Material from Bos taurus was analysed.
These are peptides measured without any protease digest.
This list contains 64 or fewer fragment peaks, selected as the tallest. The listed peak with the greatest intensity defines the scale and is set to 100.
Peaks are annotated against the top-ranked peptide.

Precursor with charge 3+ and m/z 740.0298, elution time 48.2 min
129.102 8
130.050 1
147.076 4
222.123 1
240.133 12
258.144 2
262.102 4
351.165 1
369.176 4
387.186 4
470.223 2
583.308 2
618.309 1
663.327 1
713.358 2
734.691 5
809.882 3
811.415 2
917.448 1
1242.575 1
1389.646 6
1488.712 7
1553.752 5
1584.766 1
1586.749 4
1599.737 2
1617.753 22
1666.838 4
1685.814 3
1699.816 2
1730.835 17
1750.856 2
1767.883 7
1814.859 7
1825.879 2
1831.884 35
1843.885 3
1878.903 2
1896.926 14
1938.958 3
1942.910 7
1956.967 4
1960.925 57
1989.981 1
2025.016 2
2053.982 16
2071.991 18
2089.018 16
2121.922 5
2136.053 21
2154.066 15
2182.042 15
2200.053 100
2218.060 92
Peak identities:
m/z 147.076: y1+ +Q
m/z 262.102: y2+ +D
m/z 618.309: y5+ +KDI
m/z 470.223: y8++ +SSF
m/z 1242.575: y10+ +M(ox)R
m/z 1389.646: y11+ +F
m/z 1488.712: y12+ +V
m/z 1617.753: y13+ +E
m/z 1730.835: y14+ +I
m/z 1831.884: y15+ +T
m/z 1960.925: y16+ +E
m/z 2089.018: y17+ +K
m/z 258.144: b2+ +EK
m/z 387.186: b3+ +E
m/z 1843.885: b15+
m/z 1956.967: b16+ +I
m/z 2071.991: b17+ +D
m/z 130.050: y1-NH3+
m/z 1553.752: y13-CH4SO+
m/z 1599.737: y13-H2O+
m/z 1666.838: y14-CH4SO+
m/z 1767.883: y15-CH4SO+
m/z 1814.859: y15-NH3+
m/z 1896.926: y16-CH4SO+
m/z 1942.910: y16-H2O+
m/z 2025.016: y17-CH4SO+
m/z 240.133: b2-H2O+
m/z 369.176: b3-H2O+
m/z 583.308: b5-H2O+
m/z 811.415: b7-H2O+
m/z 1825.879: b15-H2O+
m/z 1938.958: b16-H2O+
m/z 2053.982: b17-H2O+
m/z 2218.060: p+
Peptide call: EKETIEVFM(ox)RSSFKDIDQ
Probability: 0.99
PTMs: oxidation on M9
Precursor mass error: +2.4 ppm
Matched intensity: 66%
Bonds covered: 13 of 17
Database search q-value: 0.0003
Observed mass: 2217.068 Da